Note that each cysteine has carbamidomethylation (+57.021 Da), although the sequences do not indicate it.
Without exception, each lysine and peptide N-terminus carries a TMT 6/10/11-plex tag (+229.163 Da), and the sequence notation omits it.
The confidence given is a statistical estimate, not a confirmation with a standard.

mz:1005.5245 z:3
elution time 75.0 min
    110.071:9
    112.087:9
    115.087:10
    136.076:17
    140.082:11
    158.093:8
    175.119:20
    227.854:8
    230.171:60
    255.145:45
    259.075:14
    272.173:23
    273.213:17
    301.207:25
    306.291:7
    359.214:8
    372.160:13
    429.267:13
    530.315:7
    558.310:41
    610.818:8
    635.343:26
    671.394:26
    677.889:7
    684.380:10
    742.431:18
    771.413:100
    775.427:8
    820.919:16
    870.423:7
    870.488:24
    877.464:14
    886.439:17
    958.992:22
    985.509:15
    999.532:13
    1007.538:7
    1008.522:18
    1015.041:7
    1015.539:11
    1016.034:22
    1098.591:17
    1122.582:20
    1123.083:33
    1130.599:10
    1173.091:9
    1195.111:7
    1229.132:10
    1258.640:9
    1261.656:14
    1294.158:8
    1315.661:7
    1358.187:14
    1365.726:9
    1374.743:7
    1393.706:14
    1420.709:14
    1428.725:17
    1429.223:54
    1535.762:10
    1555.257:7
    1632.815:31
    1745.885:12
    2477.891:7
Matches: no confident match
Observed mass: 3013.552 Da

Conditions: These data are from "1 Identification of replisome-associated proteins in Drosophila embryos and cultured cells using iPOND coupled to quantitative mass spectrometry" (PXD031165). This sample is of Drosophila melanogaster origin. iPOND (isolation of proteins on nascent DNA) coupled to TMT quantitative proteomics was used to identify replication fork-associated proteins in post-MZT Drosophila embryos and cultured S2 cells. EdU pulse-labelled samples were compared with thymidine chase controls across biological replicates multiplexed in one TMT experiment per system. Sample conditions: extract: iPOND streptavidin pull-down of EdU-labelled nascent chromatin; multiplexed conditions: EdU pulse and thymidine chase replicates. Enzymatic digestion was performed using trypsin. The fragments were produced by HCD.